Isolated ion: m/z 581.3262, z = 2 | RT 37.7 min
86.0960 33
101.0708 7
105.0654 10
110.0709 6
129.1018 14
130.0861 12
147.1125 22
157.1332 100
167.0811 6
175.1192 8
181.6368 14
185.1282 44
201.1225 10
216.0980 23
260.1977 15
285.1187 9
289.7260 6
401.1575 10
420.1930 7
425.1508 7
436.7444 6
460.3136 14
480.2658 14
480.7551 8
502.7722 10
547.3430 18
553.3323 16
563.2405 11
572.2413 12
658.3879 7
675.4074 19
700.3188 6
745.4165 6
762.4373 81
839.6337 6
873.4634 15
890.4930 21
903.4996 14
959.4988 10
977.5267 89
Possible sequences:
- ALSQSQSSLLK: 99%
Modifications: none
Precursor mass error: -1.9 ppm
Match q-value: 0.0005
Source protein: Sec1 family domain-containing protein MIP3 (MIP3, F4IP69)
Location: 479-489
Labelled peaks: immonium L/I (86.0960), immonium Q (101.0708), y1-H2O (129.1018), y1-NH3 (130.0861), y1 (147.1125), a2 (157.1332), b2 (185.1282), internal LS (201.1225), internal SQ (216.0980), y2 (260.1977), y8-H2O++ (436.7444), y4 (460.3136), y9-H2O++ (480.2658), y9-NH3++ (480.7551), y5 (547.3430), y6 (675.4074), y7-NH3 (745.4165), y7 (762.4373), y8-NH3 (873.4634), y8 (890.4930), y9 (977.5267)

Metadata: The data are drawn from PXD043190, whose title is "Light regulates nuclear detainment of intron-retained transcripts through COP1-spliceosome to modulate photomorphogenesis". This one is from Arabidopsis thaliana. Sample details: genotype: DCS3 overexpression (HA tag); treatment: immunoprecipitation bait DCS3 (HA tag). The enzyme used for digestion was trypsin. Fragmentation by HCD; spectra measured on Orbitrap Fusion.